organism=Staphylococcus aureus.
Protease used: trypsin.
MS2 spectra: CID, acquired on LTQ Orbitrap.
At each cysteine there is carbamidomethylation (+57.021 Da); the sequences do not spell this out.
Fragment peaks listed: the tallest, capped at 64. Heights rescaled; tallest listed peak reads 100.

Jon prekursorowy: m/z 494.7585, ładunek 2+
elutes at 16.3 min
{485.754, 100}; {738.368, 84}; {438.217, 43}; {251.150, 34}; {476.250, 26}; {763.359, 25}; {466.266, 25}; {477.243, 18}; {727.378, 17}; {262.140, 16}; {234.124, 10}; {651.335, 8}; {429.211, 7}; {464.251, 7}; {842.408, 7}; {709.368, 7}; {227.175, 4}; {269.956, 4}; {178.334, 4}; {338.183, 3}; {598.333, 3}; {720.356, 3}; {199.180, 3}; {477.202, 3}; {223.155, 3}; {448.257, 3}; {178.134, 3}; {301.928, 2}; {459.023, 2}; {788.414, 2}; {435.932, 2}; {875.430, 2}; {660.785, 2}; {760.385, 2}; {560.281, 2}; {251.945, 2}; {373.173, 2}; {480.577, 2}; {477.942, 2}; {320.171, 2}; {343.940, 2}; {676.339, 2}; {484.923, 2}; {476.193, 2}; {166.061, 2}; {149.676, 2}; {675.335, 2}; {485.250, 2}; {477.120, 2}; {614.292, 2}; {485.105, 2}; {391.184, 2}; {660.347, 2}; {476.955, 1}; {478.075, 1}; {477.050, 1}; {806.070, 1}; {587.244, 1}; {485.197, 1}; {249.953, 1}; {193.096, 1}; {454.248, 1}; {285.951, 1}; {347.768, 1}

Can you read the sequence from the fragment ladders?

Since the precursor at m/z 494.7585 has charge 2+, its neutral mass is 987.502 Da.

The y-ion series, read from the C-terminus, with a start of 19.018 (water plus a proton):
y2 262.140: +243.122 = a gap that could be D + K, or R + S
y3 391.184: +129.044 = E
y5 651.335: +260.151 = a gap that could be F + L/I
y6 738.368: +87.033 = S
y7 875.430: +137.062 = H
Last y -> MH+ (whole peptide): 113.08 = L/I

b series, read from the N-terminus, beginning at a proton (1.007):
b2 251.150: +250.143 = a gap that could be H + L/I
b3 338.183: +87.033 = S
b4 485.250: +147.067 = F
b5 598.333: +113.083 = L/I
b6 727.378: +129.045 = E
b7 842.408: +115.030 = D
Gap between the last b ion and the whole peptide (MH+, less water): 128.09 = K

IHSFIEDK is the matched peptide, and its calculated mass is 987.503 Da. Caveat: nothing in these steps tells L from I.

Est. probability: 99%
What each peak is: 223.155: a2; 234.124: b4-H2O++; 251.150: b2; 262.140: y2; 320.171: b3-H2O; 338.183: b3; 373.173: y3-H2O; 391.184: y3; 429.211: y7-H2O++; 438.217: y7++; 485.250: b4; 485.754: p-H2O++; 598.333: b5; 651.335: y5; 709.368: b6-H2O; 720.356: y6-H2O; 727.378: b6; 738.368: y6; 842.408: b7; 875.430: y7